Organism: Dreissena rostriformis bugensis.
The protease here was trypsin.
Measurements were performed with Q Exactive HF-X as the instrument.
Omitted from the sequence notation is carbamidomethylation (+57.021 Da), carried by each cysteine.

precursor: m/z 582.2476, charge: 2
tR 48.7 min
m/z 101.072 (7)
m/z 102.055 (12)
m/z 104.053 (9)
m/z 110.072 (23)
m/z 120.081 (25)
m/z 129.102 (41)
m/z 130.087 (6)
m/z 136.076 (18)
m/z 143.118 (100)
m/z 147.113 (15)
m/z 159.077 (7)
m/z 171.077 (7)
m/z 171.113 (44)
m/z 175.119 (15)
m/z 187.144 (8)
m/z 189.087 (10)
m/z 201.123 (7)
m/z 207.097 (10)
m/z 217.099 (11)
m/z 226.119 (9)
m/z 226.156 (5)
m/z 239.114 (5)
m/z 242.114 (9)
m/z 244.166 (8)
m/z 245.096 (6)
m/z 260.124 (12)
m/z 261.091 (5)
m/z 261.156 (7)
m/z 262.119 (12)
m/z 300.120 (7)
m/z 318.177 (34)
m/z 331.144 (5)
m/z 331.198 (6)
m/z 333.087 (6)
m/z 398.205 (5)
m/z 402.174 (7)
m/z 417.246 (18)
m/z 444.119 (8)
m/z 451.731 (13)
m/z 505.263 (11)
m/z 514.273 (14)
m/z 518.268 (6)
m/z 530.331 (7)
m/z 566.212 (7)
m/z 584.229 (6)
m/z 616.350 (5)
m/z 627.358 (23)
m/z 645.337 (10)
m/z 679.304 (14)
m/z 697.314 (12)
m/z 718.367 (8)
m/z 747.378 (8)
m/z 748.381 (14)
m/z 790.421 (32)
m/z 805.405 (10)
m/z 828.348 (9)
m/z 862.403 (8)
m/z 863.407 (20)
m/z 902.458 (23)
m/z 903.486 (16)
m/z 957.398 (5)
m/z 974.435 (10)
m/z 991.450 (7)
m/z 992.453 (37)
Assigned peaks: 110.07 (Imm-H), 679.30 (b_6-H2O), 102.06 (Imm-E), 697.31 (b_6), 207.10 (y_2), 189.09 (y_2-H2O), 828.35 (b_7), 104.05 (Imm-M), 566.21 (b_5-H2O), 584.23 (b_5), 239.11 (b_2), 957.40 (b_8)
Possible sequences:
1) HTEESIMETS	90%
Modified residues: none
Theoretical neutral mass: 1162.4812 Da
Precursor mass error: -0.5 ppm
Bond coverage: 5 of 9
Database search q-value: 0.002
Neutral mass: 1162.481 Da
Order not shown by the fragments: H1-T2, E3-S5, T9-S10